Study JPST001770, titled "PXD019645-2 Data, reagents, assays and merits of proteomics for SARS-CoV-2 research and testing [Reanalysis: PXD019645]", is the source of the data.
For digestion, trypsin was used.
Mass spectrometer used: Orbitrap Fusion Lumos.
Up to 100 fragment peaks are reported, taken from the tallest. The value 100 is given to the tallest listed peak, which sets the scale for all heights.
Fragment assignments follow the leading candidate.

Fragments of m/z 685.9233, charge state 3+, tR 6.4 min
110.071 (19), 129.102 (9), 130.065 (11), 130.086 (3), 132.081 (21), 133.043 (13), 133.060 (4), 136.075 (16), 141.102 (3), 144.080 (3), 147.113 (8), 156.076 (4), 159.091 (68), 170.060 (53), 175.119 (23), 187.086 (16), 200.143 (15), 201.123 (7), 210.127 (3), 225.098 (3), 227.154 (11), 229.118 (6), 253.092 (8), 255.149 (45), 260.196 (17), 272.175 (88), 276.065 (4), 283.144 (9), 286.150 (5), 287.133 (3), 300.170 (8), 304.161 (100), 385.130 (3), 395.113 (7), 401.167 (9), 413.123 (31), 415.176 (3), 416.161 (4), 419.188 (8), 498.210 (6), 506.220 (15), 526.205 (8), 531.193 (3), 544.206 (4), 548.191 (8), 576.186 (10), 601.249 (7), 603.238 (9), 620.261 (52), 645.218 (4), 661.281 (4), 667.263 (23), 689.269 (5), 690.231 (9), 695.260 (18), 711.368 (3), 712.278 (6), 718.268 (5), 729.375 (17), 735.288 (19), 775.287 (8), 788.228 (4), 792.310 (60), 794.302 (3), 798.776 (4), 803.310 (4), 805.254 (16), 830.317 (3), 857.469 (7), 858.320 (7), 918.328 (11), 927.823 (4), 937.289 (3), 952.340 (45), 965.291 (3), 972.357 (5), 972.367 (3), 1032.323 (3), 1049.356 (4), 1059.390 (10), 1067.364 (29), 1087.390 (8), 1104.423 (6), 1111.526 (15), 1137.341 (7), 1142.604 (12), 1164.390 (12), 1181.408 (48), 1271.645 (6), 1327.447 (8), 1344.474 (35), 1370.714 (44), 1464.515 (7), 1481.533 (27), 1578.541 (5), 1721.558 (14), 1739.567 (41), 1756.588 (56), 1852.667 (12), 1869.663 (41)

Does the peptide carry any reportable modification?
Yes, as follows: carbamidomethylation on C3 and carbamidomethylation on C9.

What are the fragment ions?
175.119 [y1] | 304.161 [y2] | 419.188 [y3] | 506.220 [y4] | 620.261 [y5] | 735.288 [y6] | 792.310 [y7] | 952.340 [y8] | 1067.364 [y9] | 1181.408 [y10] | 1344.474 [y11] | 1481.533 [y12] | 798.776 [y13 2+] | 1756.588 [y14] | 1869.663 [y15] | 300.170 [b2] | 1104.423 [b8] | 286.150 [y2-H2O] | 287.133 [y2-NH3] | 603.238 [y5-NH3] | 718.268 [y6-NH3] | 775.287 [y7-NH3] | 1049.356 [y9-H2O] | 1164.390 [y10-NH3] | 1327.447 [y11-NH3] | 1464.515 [y12-NH3] | 1578.541 [y13-H2O] | 1739.567 [y14-NH3] | 972.367 [b7-NH3] | 1087.390 [b8-NH3] | 272.175 [a2] | 225.098 [internal-DH-CO] | 253.092 [internal-DH] | 276.065 [internal-C[+57.0215]D] | 413.123 [internal-C[+57.0215]DH] | 526.205 [internal-IC[+57.0215]DH] | 576.186 [internal-C[+57.0215]DHY] | 110.071 [H immonium] | 133.043 [C(cam) immonium] | 136.075 [Y immonium] | 159.091 [W immonium]

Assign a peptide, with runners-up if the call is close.
#1 WIC[+57.0215]DHYNDC[+57.0215]GDNSDER	high, 99%

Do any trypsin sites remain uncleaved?
The peptide contains none.

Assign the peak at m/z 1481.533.
m/z 1481.533 is labelled y12, which refers to the last 12 residues (HYNDCGDNSDER), charge 1+.